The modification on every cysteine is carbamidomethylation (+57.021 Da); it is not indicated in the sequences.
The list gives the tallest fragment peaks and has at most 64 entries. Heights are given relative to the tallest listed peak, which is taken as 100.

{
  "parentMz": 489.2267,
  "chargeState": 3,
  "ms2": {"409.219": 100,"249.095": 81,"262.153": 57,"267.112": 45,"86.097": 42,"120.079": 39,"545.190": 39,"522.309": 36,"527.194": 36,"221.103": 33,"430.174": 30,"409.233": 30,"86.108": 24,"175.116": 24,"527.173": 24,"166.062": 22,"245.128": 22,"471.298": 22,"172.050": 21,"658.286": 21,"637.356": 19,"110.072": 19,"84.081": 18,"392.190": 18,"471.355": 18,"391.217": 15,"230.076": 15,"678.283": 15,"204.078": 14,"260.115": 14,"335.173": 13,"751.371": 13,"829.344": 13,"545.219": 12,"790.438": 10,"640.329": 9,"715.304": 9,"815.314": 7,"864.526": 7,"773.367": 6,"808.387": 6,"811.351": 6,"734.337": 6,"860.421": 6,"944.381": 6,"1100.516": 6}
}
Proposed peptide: EHYDLGNDLFSR (0.99)
Modified residues: none | Chemical formula: C64H92N18O22 | Error: -3.5 ppm | Matched intensity: 65% | Bond coverage: 10 of 11 | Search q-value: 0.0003 | Source protein: Cyclopropane-fatty-acyl-phospholipid synthase (cfa, P0A9H7) | Neutral mass: 1464.658 Da | Residues the ladder does not order: E1-H2
Matched peaks: 175.116 -> y1; 262.153 -> y2; 409.219 -> y3; 522.309 -> y4; 751.371 -> y6; 808.387 -> y7; 267.112 -> b2; 430.174 -> b3; 545.190 -> b4; 658.286 -> b5; 715.304 -> b6; 829.344 -> b7; 944.381 -> b8; 245.128 -> y2-NH3; 392.190 -> y3-NH3; 734.337 -> y6-NH3; 249.095 -> b2-H2O; 527.194 -> b4-H2O; 811.351 -> b7-H2O; 230.076 -> internal-ND; 86.097 -> imm. L/I; 110.072 -> imm. H; 120.079 -> imm. F

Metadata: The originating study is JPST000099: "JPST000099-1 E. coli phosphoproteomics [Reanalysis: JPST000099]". Sample from Escherichia coli. Experimental condition: extract: phosphopeptide enrichment. Protease for the digest: trypsin. Data acquired on TripleTOF 5600.